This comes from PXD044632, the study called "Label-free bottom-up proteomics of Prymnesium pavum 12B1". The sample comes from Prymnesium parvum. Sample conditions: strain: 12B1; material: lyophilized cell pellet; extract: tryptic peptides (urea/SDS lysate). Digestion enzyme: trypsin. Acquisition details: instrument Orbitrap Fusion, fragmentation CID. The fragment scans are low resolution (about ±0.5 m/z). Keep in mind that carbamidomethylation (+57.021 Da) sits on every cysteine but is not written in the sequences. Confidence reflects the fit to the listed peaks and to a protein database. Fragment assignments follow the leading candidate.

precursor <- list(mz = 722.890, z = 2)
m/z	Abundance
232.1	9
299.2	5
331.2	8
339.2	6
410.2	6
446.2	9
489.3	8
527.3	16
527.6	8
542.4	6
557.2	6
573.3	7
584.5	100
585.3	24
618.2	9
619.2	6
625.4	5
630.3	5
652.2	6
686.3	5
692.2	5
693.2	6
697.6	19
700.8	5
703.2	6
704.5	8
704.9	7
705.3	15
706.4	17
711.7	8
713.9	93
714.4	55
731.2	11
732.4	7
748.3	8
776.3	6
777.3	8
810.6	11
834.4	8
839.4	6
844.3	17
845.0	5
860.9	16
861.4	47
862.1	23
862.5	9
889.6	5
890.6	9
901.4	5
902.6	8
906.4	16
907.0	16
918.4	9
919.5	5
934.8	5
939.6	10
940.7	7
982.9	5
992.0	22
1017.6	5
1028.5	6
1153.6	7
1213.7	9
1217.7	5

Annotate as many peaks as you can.
- 232.1: y2
- 331.2: y3
- 527.3: y5
- 584.5: y6
- 697.6: y7
- 810.6: y8
- 939.6: y9
- 1153.6: y11
- 748.3: b6
- 861.4: b7
- 918.4: b8
- 1213.7: b11
- 489.3: b4-NH3
- 618.2: b5-NH3
- 731.2: b6-NH3
- 844.3: b7-NH3
- 901.4: b8-NH3
- 713.9: p-H2O^2+
- 585.3: y6 iso1
- 919.5: b8 iso1
- 940.7: y9 iso1

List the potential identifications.
#1 QYDVELLGPVVGR - near certain

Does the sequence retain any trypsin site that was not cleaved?
None were missed.

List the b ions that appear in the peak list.
b6, b7, b8 and b11.